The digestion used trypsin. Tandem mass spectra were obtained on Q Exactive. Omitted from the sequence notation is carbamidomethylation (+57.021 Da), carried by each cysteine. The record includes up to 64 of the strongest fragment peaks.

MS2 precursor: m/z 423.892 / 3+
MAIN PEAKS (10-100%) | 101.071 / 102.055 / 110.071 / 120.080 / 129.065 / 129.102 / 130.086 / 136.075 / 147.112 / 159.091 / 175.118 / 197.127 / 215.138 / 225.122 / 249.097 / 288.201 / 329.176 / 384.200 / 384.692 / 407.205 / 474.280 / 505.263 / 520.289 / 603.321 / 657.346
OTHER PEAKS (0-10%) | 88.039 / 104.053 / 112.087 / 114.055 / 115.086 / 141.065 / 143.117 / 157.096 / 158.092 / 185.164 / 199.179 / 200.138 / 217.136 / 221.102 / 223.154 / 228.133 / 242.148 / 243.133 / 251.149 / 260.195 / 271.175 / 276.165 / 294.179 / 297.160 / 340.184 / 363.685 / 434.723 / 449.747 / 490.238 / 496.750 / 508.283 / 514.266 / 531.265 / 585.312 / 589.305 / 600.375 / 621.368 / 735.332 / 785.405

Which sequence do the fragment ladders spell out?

Since the precursor at m/z 423.892 has charge 3+, its neutral mass is 1268.654 Da.

With water plus a proton (19.018) as the starting point, the y ladder from the C-terminus reads:
y1 175.118: +156.100 = R
y2 276.165: +101.047 = T
y3 407.205: +131.040 = M
y4 520.289: +113.084 = L/I
y5 657.346: +137.057 = H
y6 785.405: +128.059 = Q
Going from the last y ion to the whole peptide (MH+): 484.26 = residues not identified by this step

Together the steps give <gap 484.26>QHLMTR, with each open stretch written as its mass. L stands for leucine or isoleucine, which have the same mass.

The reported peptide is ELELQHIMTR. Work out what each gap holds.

The gap of 484.26 is ELEL, calculated 484.253.
Whole peptide: calculated 1268.655 Da, measured 1268.654.

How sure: very high
Identified fragments:
| m/z | ion |
|---|---|
| 101.071 | immonium Q |
| 102.055 | a1+ |
| 104.053 | immonium M |
| 110.071 | immonium H |
| 112.087 | immonium R-NH3 |
| 158.092 | y1-NH3+ |
| 175.118 | y1+ |
| 215.138 | a2+ |
| 223.154 | internal HI-CO |
| 225.122 | b2-H2O+ |
| 242.148 | internal LQ |
| 243.133 | b2+ |
| 251.149 | internal HI |
| 276.165 | y2+ |
| 329.176 | y5++ |
| 384.200 | y6-H2O++ |
| 384.692 | y6-NH3++ |
| 407.205 | y3+ |
| 449.747 | y7++ |
| 505.263 | y8-H2O++ |
| 514.266 | y8++ |
| 520.289 | y4+ |
| 657.346 | y5+ |
| 785.405 | y6+ |